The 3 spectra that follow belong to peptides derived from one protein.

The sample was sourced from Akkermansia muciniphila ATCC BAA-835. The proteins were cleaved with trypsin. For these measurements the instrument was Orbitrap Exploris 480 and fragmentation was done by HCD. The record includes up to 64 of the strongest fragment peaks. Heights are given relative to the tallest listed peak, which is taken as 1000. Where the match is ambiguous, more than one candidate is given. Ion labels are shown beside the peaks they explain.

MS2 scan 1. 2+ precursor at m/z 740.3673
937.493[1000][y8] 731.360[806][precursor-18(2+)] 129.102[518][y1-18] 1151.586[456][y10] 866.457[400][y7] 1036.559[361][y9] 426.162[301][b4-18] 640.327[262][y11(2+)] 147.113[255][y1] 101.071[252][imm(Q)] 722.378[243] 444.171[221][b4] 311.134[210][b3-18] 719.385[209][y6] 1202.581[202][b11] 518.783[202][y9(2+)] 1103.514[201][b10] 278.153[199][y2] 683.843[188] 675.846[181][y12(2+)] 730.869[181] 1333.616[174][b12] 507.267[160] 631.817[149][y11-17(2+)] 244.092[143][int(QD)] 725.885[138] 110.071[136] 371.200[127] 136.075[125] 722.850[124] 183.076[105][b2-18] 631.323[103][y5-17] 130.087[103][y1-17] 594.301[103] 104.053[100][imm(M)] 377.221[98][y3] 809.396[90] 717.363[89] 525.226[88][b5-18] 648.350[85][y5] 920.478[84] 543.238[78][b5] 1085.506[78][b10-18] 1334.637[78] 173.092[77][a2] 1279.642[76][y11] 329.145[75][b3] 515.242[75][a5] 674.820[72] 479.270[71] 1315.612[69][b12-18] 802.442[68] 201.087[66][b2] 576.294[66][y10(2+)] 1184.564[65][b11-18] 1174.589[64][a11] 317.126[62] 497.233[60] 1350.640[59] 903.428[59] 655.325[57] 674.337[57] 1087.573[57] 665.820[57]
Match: EAQDVAFARDVMK
Estimated probability: 99%
Alternative assignments: -

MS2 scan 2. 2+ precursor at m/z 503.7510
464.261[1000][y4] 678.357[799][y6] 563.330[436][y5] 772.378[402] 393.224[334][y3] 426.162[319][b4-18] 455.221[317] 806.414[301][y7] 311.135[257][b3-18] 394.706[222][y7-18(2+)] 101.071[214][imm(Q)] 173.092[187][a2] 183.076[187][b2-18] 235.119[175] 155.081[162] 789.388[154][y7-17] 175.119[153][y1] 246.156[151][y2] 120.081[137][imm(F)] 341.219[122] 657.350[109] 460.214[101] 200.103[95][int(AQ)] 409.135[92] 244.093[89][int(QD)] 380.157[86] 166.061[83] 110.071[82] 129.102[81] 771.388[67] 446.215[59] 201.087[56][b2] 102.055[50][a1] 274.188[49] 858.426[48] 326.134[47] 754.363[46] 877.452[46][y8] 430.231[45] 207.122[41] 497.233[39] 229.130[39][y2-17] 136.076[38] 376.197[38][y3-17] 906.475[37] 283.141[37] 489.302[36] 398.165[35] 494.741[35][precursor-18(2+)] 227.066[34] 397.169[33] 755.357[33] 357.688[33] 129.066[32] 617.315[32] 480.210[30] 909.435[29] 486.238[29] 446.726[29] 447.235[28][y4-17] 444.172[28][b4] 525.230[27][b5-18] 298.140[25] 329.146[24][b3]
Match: EAQDVAFAR
Estimated probability: 99%
Alternative assignments: -

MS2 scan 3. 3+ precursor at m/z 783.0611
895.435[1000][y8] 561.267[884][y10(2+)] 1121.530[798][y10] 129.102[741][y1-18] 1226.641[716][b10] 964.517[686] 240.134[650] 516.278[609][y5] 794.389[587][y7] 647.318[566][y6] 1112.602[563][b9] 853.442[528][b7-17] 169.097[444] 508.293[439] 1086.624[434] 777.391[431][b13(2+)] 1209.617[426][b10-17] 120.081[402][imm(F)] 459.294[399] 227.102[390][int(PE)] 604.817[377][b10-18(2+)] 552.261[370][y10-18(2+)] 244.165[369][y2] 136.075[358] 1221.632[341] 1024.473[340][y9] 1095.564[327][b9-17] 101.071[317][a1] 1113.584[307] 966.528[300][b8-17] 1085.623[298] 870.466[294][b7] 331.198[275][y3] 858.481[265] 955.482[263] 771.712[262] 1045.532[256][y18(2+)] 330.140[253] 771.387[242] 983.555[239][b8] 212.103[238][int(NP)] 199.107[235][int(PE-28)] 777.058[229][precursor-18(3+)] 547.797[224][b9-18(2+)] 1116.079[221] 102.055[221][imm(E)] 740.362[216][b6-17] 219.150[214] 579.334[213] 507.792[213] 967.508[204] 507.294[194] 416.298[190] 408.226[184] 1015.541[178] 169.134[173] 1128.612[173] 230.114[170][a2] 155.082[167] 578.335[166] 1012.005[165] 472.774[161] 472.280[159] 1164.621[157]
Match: QETERLLLENPETFMGQSPK
Estimated probability: 99%
Alternative assignments: -

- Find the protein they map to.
  TatD-related deoxyribonuclease (Amuc_0988, B2UQT2).

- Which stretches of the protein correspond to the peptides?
  EAQDVAFAR (79-87), EAQDVAFARDVMK (79-91), QETERLLLENPETFMGQSPK (245-264).

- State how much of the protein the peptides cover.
  The peptides cover 33 of the 271 residues, i.e. 12%.